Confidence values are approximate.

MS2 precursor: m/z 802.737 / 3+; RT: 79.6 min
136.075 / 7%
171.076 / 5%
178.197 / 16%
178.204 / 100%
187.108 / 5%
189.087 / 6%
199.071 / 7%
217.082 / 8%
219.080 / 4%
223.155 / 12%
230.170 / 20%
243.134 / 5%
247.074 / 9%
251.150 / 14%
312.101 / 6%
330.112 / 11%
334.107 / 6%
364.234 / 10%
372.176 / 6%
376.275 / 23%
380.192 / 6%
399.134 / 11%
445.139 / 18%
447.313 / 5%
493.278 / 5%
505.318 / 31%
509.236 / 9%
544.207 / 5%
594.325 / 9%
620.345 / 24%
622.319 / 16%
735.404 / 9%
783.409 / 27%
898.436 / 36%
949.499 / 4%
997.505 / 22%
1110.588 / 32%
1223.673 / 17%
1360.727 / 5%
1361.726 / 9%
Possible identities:
  ESMDVLEELHILVDYDEK[TMT6plex] - 99%
PTMs: a TMT 6/10/11-plex tag on K18
Elemental formula: C103[13C]4H169N22[15N]O37S
Calculated mass: 2405.1875 Da
Share of listed intensity explained: 66%
From protein: 4-hydroxyphenylpyruvate dioxygenase (Hpd, P49429)
Protein's organism: Mus musculus
Observed mass: 2405.189 Da
Order not fixed by the main ion series: E1-S2, M3-L9
Explained peaks: [(136.08, "Imm-Y"), (189.09, "a2"), (199.07, "b2-H2O"), (217.08, "b2"), (219.08, "int SM"), (223.16, "int LH-CO"), (230.17, "intact tag"), (243.13, "int LE"), (247.07, "int MD"), (251.15, "int LH"), (330.11, "b3-H2O"), (334.11, "int SMD"), (364.23, "int LHI"), (372.18, "int LEE"), (376.28, "y1"), (380.19, "int ELH"), (445.14, "b4-H2O"), (493.28, "int ELHI"), (505.32, "y2"), (509.24, "int EELH"), (544.21, "b5-H2O"), (620.35, "y3"), (783.41, "y4"), (898.44, "y5"), (997.51, "y6"), (1110.59, "y7"), (1223.67, "y8"), (1360.73, "y9")]

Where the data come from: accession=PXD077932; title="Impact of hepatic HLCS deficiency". Species: Mus musculus. The sample: run type: fraction series; material: liver; genotype: Hlcs floxed; time: 24 h fasted; tmt mix: eGFP-injected control and iCre-injected Hlcs liver knockout; fraction: 21. Digestion of the proteins employed trypsin. The mass spectrometer used was Orbitrap Fusion Lumos, with HCD as the fragmentation method.